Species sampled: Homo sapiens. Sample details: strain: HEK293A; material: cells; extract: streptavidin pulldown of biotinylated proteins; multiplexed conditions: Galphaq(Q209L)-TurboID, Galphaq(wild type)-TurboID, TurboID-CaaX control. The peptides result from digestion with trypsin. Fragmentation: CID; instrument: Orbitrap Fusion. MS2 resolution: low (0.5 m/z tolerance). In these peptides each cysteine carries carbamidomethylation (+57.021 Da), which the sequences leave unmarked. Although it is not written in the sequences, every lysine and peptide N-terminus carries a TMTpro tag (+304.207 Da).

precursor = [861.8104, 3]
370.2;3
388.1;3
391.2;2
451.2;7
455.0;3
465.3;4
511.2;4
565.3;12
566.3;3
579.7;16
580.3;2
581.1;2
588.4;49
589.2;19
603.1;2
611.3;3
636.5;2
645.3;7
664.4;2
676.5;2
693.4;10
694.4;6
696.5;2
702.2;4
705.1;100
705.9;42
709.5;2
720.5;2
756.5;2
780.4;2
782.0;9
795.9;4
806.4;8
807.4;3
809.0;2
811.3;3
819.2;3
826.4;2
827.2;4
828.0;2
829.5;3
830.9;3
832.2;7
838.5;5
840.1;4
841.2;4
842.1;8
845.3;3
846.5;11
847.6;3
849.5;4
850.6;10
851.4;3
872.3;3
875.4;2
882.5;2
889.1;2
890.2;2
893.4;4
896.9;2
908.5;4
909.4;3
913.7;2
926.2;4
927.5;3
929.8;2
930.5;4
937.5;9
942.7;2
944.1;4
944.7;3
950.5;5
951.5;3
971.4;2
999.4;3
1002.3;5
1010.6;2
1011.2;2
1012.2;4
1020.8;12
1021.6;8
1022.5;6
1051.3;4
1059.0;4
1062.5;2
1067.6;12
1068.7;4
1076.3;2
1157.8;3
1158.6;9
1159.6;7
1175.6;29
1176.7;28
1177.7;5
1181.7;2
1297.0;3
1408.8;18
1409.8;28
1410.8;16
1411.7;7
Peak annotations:
* 705.1 = b9(2+)
* 588.4 = y8(2+)
* 1175.6 = y8
* 1408.8 = b9
* 565.3 = y2
* 693.4 = y3
* 782.0 = y11(2+)
* 1158.6 = y8-NH3
* 806.4 = y4
* 451.2 = y1
* 1159.6 = y8-NH3 13C
* 950.5 = y6
* 838.5 = y12(2+)
* 908.5 = b5
* 951.5 = y6 13C
* 909.4 = b5 13C
* 807.4 = y4 13C
* 566.3 = y2 13C
* 709.5 = b3
* 780.4 = b4
Candidates:
  YLQAQLCNLPQGSLQNK	99%
Calculated monoisotopic mass: 2582.4136 Da; Precursor mass error: -1.6 ppm; Intensity explained: 40%; Backbone bonds with an ion: 10 of 16; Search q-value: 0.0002; Source protein: Lysine-specific demethylase 6A (KDM6A, O15550); Order not fixed by the main ion series: Y1-Q3, C7-L9, P10-Q11, G12-S13